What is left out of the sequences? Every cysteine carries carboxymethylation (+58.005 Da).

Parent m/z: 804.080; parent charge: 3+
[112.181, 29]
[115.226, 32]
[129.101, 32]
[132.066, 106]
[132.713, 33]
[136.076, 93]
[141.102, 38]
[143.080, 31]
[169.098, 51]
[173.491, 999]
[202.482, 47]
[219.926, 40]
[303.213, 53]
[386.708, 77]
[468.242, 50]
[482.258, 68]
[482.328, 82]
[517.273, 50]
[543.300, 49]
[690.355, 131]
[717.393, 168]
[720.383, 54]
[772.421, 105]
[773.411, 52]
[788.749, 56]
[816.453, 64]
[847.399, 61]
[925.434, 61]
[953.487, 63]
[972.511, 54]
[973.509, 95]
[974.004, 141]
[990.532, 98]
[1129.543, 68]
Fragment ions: 517.273 y5 | 717.393 y7 | 816.453 y8 | 990.532 y10 | 720.383 y15++ | 169.098 b2 | 129.101 y1-H2O | 972.511 y10-H2O | 973.509 y10-NH3 | 953.487 b10-H2O | 141.102 a2
Possible peptides:
1. APPPLSFSSSPPSPASSVSLNQGAK [0.90]
Modified residues: none | Explained intensity: 24% | Backbone bonds with an ion: 6 of 24 | Protein: Sickle tail protein homolog (KIAA1217, Q5T5P2) | Organism: Homo sapiens | Precursor neutral mass: 2409.218 Da | Order not fixed by the main ion series: A1-P2, P3-S10, P11-A15, S19-L20, N21-K25

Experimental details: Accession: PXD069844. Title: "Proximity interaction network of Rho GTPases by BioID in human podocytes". The sample was taken from Homo sapiens. Sample details: material: immortalized podocytes, streptavidin pulldown; treatment: BioID bait Rac1; genotype: nucleotide-free mutant. The proteins were cleaved with trypsin. Data were collected on Orbitrap Fusion.